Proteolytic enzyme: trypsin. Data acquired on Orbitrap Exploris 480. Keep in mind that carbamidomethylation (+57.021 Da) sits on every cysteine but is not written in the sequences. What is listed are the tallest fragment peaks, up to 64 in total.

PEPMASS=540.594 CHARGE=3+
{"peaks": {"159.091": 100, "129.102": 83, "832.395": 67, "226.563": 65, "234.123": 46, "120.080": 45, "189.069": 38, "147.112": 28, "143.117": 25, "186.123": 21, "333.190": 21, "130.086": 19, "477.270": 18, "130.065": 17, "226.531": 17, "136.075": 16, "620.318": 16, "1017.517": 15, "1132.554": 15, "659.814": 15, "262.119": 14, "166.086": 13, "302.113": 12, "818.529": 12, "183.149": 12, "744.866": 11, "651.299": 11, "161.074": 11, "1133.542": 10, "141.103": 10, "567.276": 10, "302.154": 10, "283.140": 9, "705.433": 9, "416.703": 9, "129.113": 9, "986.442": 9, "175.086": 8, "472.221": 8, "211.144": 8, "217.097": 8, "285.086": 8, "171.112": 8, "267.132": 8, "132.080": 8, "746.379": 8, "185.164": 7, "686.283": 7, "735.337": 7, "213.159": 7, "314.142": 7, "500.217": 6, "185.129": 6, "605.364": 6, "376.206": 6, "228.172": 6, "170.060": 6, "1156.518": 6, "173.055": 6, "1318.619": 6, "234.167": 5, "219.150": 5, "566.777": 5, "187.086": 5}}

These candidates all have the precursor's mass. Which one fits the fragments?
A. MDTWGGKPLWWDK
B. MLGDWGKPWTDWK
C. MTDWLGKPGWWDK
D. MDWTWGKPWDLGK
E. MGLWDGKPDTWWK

E.

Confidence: confident, 99%
Annotation: y1 +K = 147.112, y2 +W = 333.190, y4 +TW = 620.318, y5 +D = 735.337, y6 +P = 832.395, y6^2 = 416.703, y8 +GK = 1017.517, y9 +D = 1132.554, y9^2 = 566.777, y10 +W = 1318.619, y10^2 = 659.814, y12^2 +GL = 744.866, b2 +MG = 189.069, b3 +L = 302.154, y1-H2O = 129.102, y1-NH3 = 130.086, y10-NH3^2 = 651.299, a2 = 161.074, int GLWD = 472.221, int PDTW = 500.217, Imm-W = 159.091